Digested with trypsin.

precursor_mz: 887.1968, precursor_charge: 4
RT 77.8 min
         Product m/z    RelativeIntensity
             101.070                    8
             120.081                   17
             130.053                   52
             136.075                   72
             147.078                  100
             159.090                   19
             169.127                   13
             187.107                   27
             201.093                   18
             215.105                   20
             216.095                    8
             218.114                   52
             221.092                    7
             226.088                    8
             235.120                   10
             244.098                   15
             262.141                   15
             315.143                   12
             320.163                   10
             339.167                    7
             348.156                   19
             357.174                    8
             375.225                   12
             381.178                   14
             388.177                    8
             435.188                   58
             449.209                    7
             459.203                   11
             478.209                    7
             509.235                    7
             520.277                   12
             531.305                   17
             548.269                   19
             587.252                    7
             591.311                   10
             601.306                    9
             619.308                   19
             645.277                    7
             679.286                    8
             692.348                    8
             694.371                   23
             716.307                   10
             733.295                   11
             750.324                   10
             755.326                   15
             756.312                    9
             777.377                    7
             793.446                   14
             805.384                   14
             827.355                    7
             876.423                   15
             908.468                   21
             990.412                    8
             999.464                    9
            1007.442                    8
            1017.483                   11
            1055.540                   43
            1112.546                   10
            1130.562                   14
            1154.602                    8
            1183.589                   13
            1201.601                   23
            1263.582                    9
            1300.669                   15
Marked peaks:
m/z 136.075: imm. Y
m/z 435.188: internal DVYG
m/z 1055.540: y9+
m/z 694.371: y6+
m/z 1201.601: b10+
m/z 908.468: y8+
m/z 531.305: y5+
m/z 120.081: imm. F
m/z 1300.669: b11+
m/z 262.141: y2+
m/z 1130.562: b9+
m/z 793.446: y7+
m/z 1183.589: b10-H2O+
m/z 375.225: y3+
m/z 1017.483: b8+
m/z 1112.546: b9-H2O+
m/z 320.163: internal VYG
m/z 601.306: b10++
m/z 999.464: b8-H2O+
m/z 1154.602: y10+
m/z 216.095: a2+
m/z 101.070: imm. Q
m/z 357.174: b3+
m/z 692.348: b12-H2O++
m/z 509.235: b8++
m/z 339.167: b3-H2O+
Likeliest peptide: ENLFFTHQLAVTNPVSNYTTNVFDVYGVIDK (0.90)
Error: +1.9 ppm
Share of listed intensity explained: 42%
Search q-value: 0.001